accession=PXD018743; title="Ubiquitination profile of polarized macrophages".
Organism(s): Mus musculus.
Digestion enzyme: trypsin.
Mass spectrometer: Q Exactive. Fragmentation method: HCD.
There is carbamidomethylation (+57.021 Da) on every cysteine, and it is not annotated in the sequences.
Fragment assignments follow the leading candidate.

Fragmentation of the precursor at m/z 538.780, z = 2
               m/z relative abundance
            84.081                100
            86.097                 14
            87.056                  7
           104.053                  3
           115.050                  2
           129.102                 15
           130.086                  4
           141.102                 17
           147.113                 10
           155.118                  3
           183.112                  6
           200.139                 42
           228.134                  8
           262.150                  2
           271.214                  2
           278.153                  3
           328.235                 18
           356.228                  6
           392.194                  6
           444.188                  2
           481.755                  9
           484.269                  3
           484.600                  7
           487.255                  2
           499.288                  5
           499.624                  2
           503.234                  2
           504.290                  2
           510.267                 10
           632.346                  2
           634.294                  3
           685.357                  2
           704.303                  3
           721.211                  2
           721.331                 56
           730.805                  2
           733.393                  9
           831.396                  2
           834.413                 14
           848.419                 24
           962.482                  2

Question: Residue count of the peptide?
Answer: 8 amino acid residues.

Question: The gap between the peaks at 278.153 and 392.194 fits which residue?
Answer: Observed 114.041, residue mass 114.043, matched to asparagine (N).

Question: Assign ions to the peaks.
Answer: 147.11 y1, 278.15 y2, 392.19 y3, 634.29 y5, 721.33 y6, 834.41 y7, 356.23 b2, 685.36 b5, 129.10 y1-H2O, 130.09 y1-NH3, 503.23 y4-NH3, 704.30 y6-NH3, 328.24 a2, 84.08 imm. K-NH3, 86.10 imm. L/I, 87.06 imm. N, 104.05 imm. M

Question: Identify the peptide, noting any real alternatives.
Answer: {"K[+114.0429]ISNQNMK": "99%"}

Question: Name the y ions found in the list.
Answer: y1, y2, y3, y5, y6 and y7.